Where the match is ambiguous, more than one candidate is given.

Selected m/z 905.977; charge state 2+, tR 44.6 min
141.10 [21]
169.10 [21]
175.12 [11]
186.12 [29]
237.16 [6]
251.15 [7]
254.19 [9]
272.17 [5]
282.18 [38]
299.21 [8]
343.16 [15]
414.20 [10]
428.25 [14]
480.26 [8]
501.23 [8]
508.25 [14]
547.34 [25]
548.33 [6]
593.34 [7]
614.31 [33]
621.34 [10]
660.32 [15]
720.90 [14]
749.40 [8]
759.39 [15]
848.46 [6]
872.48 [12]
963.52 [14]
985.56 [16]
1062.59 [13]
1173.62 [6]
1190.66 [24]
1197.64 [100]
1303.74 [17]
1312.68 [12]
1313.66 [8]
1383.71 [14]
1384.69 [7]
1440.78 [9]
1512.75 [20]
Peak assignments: 175.12 = y1 +R, 660.32 = y5, 759.39 = y6 +V, 872.48 = y7 +I, 985.56 = y8 +I, 1197.64 = y10 +PD, 1383.71 = y12 +AD, 1512.75 = y13 +E, 299.21 = b2 +(cam)-LK, 428.25 = b3 +E, 614.31 = b5 +AD, 282.18 = b2-17
Leading candidate: (cam)-LKEADPDIIVANNWR - 0.55 or LK(cam)EADPDIIVANNWR - 0.20

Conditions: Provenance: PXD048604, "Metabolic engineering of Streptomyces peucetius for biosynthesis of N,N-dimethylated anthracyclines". The material is from Streptomyces peucetius subsp. caesius. The sample was digested using trypsin. Peptides were fragmented with HCD and the spectra were recorded on Q Exactive HF.